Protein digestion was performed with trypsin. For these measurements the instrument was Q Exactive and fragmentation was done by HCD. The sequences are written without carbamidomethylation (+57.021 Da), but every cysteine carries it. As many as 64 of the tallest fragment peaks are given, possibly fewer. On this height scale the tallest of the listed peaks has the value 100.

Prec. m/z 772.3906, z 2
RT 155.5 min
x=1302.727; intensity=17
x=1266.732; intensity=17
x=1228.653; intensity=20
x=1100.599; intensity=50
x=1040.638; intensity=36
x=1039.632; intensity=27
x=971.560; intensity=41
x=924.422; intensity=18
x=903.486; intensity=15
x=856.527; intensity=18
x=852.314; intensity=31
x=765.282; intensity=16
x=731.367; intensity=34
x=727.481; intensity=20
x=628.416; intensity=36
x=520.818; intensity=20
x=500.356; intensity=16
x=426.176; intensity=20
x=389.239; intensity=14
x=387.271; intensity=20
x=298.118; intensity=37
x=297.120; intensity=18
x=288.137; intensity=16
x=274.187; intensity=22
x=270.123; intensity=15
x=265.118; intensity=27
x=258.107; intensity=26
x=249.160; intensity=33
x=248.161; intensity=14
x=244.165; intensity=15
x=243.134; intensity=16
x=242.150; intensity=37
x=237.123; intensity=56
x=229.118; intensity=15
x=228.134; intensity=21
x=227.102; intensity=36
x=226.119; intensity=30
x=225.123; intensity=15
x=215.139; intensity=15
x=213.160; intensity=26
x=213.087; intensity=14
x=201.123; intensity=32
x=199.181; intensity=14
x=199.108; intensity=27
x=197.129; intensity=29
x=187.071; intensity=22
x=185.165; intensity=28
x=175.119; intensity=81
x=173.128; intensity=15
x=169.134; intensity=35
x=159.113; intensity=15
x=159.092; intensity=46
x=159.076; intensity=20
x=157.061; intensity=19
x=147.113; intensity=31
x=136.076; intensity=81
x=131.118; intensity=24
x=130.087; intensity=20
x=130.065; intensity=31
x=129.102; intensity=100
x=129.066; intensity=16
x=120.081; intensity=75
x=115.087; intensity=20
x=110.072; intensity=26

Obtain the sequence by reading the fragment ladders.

The precursor m/z of 772.3906 at charge 2+ translates to a neutral mass of 1542.767 Da.

y series, read from the C-terminus, beginning at water plus a proton (19.018):
y1 175.119: +156.101 = R
y2 274.187: +99.068 = V
y3 387.271: +113.084 = L/I
y4 500.356: +113.085 = L/I
y5 628.416: +128.060 = Q
y6 727.481: +99.065 = V
y7 856.527: +129.046 = E
y8 971.560: +115.033 = D
y9 1100.599: +129.039 = E
y10 1228.653: +128.054 = Q
Subtracting the last y ion from MH+: 315.12 = a gap, perhaps E + W

The steps fix (315.12 Da)QEDEVQLLVR, where a mass stands for residues that they leave open. Leu and Ile weigh the same, so both are written L.

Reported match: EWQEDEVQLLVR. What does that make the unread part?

315.12 Da is EW, whose residues add up to 315.122.
The whole peptide comes to 1542.768 Da, against 1542.767 measured.

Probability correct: 99%
Assignments: 159.092 = W immonium | 175.119 = y(1) | 274.187 = y(2) | 288.137 = a(2) | 298.118 = b(2)-H2O | 387.271 = y(3) | 426.176 = b(3)-H2O | 500.356 = y(4) | 628.416 = y(5) | 727.481 = y(6) | 856.527 = y(7) | 971.560 = y(8) | 1100.599 = y(9) | 1228.653 = y(10)